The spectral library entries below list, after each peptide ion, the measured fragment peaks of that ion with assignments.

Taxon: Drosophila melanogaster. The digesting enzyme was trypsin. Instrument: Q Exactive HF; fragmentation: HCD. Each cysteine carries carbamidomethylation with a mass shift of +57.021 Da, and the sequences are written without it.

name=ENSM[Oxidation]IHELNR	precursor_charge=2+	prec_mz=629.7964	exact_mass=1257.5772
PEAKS
Mz: 104.052, rel: 6, ion: immonium M
Mz: 129.102, rel: 30
Mz: 147.112, rel: 11
Mz: 154.238, rel: 8
Mz: 175.119, rel: 53, ion: y1
Mz: 218.886, rel: 24
Mz: 218.912, rel: 100
Mz: 226.082, rel: 9, ion: b2-H2O
Mz: 240.133, rel: 9
Mz: 241.081, rel: 7
Mz: 244.092, rel: 8, ion: b2
Mz: 258.111, rel: 6
Mz: 260.197, rel: 11
Mz: 288.202, rel: 12
Mz: 289.162, rel: 9, ion: y2
Mz: 308.165, rel: 7
Mz: 313.116, rel: 6, ion: b3-H2O
Mz: 334.676, rel: 8, ion: y5++
Mz: 343.230, rel: 6
Mz: 364.634, rel: 6
Mz: 369.138, rel: 26
Mz: 370.142, rel: 30
Mz: 371.229, rel: 40
Mz: 402.244, rel: 20, ion: y3
Mz: 460.147, rel: 10, ion: b4-H2O
Mz: 476.256, rel: 8, ion: y8-CH4SO++
Mz: 508.256, rel: 10, ion: y8++
Mz: 515.326, rel: 11
Mz: 531.290, rel: 38, ion: y4
Mz: 580.276, rel: 8
Mz: 588.796, rel: 40
Mz: 589.287, rel: 27
Mz: 597.797, rel: 20, ion: prec-CH4SO++
Mz: 611.308, rel: 32
Mz: 613.323, rel: 6
Mz: 620.790, rel: 19, ion: prec-H2O++
Mz: 621.289, rel: 21, ion: prec-NH3++
Mz: 668.347, rel: 54, ion: y5
Mz: 781.433, rel: 35, ion: y6
Mz: 951.494, rel: 7, ion: y8-CH4SO
END
P(correct): 0.99

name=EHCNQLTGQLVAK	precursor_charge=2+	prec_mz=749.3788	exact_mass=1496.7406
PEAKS
Mz: 110.072, rel: 68, ion: immonium H
Mz: 119.677, rel: 17
Mz: 126.156, rel: 18
Mz: 126.193, rel: 20
Mz: 129.102, rel: 69, ion: y1-H2O
Mz: 130.087, rel: 37, ion: y1-NH3
Mz: 147.113, rel: 76, ion: y1
Mz: 154.239, rel: 26
Mz: 166.061, rel: 22
Mz: 175.120, rel: 56
Mz: 195.087, rel: 26
Mz: 218.150, rel: 74, ion: y2
Mz: 221.104, rel: 26
Mz: 249.098, rel: 87, ion: b2-H2O
Mz: 266.124, rel: 18
Mz: 267.108, rel: 100, ion: b2
Mz: 274.237, rel: 21
Mz: 317.220, rel: 19, ion: y3
Mz: 409.126, rel: 21, ion: b3-H2O
Mz: 409.219, rel: 25
Mz: 417.767, rel: 28
Mz: 427.135, rel: 32, ion: b3
Mz: 430.300, rel: 22, ion: y4
Mz: 478.263, rel: 19
Mz: 504.955, rel: 18
Mz: 540.207, rel: 20
Mz: 545.345, rel: 16
Mz: 569.307, rel: 30
Mz: 583.927, rel: 16
Mz: 615.387, rel: 22, ion: y6
Mz: 651.224, rel: 20, ion: b5-H2O
Mz: 716.429, rel: 59, ion: y7
Mz: 740.365, rel: 62, ion: prec-H2O++
Mz: 829.513, rel: 65, ion: y8
Mz: 928.495, rel: 20
Mz: 929.484, rel: 93
Mz: 1028.518, rel: 18
Mz: 1068.468, rel: 21, ion: b9
Mz: 1071.611, rel: 23, ion: y10
Mz: 1231.628, rel: 83, ion: y11
END
P(correct): 0.99

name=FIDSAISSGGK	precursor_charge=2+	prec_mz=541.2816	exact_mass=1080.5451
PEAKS
Mz: 84.045, rel: 13
Mz: 84.081, rel: 23, ion: immonium K-NH3
Mz: 86.097, rel: 100, ion: immonium L/I
Mz: 102.056, rel: 18
Mz: 110.072, rel: 35
Mz: 120.081, rel: 99, ion: immonium F
Mz: 129.103, rel: 19, ion: y1-H2O
Mz: 130.087, rel: 12, ion: y1-NH3
Mz: 136.076, rel: 59
Mz: 143.118, rel: 13
Mz: 147.113, rel: 20, ion: y1
Mz: 158.093, rel: 7
Mz: 171.113, rel: 7
Mz: 175.119, rel: 41
Mz: 183.113, rel: 12, ion: IS-H2O internal
Mz: 193.098, rel: 13
Mz: 199.180, rel: 7
Mz: 201.124, rel: 20, ion: IS internal
Mz: 220.066, rel: 34
Mz: 220.086, rel: 7
Mz: 223.108, rel: 6
Mz: 229.118, rel: 5, ion: ID internal
Mz: 233.165, rel: 45, ion: a2
Mz: 246.156, rel: 16
Mz: 261.159, rel: 7, ion: b2
Mz: 274.188, rel: 19
Mz: 348.188, rel: 6, ion: y4
Mz: 370.689, rel: 5
Mz: 435.219, rel: 13, ion: y5
Mz: 474.268, rel: 14
Mz: 497.248, rel: 5
Mz: 524.244, rel: 5
Mz: 548.301, rel: 16, ion: y6
Mz: 603.278, rel: 10
Mz: 608.341, rel: 6
Mz: 621.334, rel: 13
Mz: 642.320, rel: 6
Mz: 643.327, rel: 21
Mz: 716.363, rel: 7, ion: b7-H2O
Mz: 821.398, rel: 33, ion: b8
END
P(correct): 0.99